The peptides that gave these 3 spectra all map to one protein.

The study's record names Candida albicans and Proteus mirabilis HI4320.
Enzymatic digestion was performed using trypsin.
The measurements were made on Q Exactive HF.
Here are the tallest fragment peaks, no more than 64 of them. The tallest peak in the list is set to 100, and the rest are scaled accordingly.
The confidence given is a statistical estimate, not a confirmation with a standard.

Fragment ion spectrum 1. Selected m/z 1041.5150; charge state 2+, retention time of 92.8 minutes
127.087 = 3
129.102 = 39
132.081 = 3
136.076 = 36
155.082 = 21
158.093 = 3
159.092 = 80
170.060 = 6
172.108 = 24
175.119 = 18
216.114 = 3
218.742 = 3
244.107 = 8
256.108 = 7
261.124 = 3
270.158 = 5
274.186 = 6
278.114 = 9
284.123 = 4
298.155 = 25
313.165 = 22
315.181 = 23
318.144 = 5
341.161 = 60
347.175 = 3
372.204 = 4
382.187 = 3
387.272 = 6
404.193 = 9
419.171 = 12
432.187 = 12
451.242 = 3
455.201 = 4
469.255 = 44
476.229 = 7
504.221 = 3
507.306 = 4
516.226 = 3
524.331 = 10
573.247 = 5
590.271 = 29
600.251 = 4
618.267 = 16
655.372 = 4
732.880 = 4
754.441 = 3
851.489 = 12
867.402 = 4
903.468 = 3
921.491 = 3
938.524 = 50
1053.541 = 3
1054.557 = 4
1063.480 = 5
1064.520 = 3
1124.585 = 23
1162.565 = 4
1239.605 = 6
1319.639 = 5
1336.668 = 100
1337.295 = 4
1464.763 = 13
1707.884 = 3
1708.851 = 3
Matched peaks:
| m/z | ion |
|---|---|
| 127.087 | int. PG-CO |
| 136.076 | imm Y |
| 155.082 | int. PG |
| 158.093 | y1-NH3+ |
| 159.092 | imm W |
| 175.119 | y1+ |
| 216.114 | int. GW-CO |
| 244.107 | int. GW |
| 261.124 | int. YP |
| 274.186 | y2+ |
| 278.114 | b3+ |
| 284.123 | int. PDA |
| 315.181 | int. WK |
| 318.144 | int. GYP |
| 341.161 | int. PGW |
| 372.204 | int. GWK |
| 382.187 | int. MHL |
| 387.272 | y3+ |
| 404.193 | a5+ |
| 432.187 | b5+ |
| 469.255 | int. PGWK |
| 504.221 | int. YPGW |
| 507.306 | y4-NH3+ |
| 524.331 | y4+ |
| 590.271 | a6+ |
| 600.251 | b6-H2O+ |
| 618.267 | b6+ |
| 655.372 | y5+ |
| 732.880 | y13++ |
| 754.441 | y6+ |
| 851.489 | y7+ |
| 921.491 | y8-NH3+ |
| 938.524 | y8+ |
| 1053.541 | y9+ |
| 1124.585 | y10+ |
| 1239.605 | y11+ |
| 1319.639 | y12-NH3+ |
| 1336.668 | y12+ |
| 1464.763 | y13+ |
Potential peptides:
- GGYPGWKPDADSPVMHLVR (99%)

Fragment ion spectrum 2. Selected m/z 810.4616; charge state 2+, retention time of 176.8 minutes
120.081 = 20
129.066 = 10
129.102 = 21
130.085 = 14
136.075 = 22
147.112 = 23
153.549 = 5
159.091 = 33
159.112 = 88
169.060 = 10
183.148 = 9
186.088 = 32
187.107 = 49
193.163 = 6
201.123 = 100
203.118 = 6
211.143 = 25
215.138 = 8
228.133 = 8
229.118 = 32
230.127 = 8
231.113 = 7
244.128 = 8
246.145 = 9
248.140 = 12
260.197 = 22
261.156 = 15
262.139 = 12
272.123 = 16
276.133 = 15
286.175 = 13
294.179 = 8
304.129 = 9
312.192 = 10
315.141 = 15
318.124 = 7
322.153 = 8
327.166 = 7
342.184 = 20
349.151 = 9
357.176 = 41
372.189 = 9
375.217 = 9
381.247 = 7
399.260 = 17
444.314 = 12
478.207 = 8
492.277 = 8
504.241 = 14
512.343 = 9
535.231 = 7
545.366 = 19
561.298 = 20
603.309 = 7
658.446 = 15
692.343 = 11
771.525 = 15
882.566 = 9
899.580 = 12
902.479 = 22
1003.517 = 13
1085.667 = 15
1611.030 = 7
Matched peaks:
| m/z | ion |
|---|---|
| 129.102 | y1-H2O+ |
| 130.085 | y1-NH3+ |
| 136.075 | imm Y |
| 147.112 | y1+ |
| 159.091 | imm W |
| 159.112 | a2+ |
| 187.107 | b2+ |
| 244.128 | b3+ |
| 260.197 | y2+ |
| 286.175 | int. LTA |
| 349.151 | int. GQY |
| 372.189 | b4+ |
| 399.260 | int. LLTA |
| 444.314 | y4+ |
| 478.207 | int. QYW |
| 535.231 | int. GQYW |
| 545.366 | y5+ |
| 658.446 | y6+ |
| 771.525 | y7+ |
| 882.566 | y8-NH3+ |
| 899.580 | y8+ |
| 1085.667 | y9+ |
Potential peptides:
- SVGQYWQLLTAILK (99%)
Likely interfering peptide: DIQFITPLMWLDK, charge 2, m/z 810.43; its peaks: b2+ 229.118, y2+ 262.139, b3+ 357.176, b4+ 504.241, y4+ 561.298, y5+ 692.343, y7+ 902.479, y8+ 1003.517

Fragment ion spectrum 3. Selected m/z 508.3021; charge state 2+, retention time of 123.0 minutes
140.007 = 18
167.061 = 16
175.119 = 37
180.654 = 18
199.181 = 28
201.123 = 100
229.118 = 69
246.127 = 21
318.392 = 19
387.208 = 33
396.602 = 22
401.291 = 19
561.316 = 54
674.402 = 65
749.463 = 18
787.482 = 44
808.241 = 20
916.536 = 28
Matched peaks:
| m/z | ion |
|---|---|
| 175.119 | y1+ |
| 201.123 | a2+ |
| 229.118 | b2+ |
| 387.208 | int. ILC[Carbamidomethyl] |
| 401.291 | y3+ |
| 561.316 | y4+ |
| 674.402 | y5+ |
| 787.482 | y6+ |
| 916.536 | y7+ |
Potential peptides:
- VEILC[Carbamidomethyl]LIR (99%)

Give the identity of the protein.
Cytosol non-specific dipeptidase (pepD, B4EUU6, Proteus mirabilis).

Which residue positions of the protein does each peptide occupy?
VEILCLIR (358-365), GGYPGWKPDADSPVMHLVR (394-412), SVGQYWQLLTAILK (467-480).

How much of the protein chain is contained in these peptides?
41 of 485 residues; coverage 8%.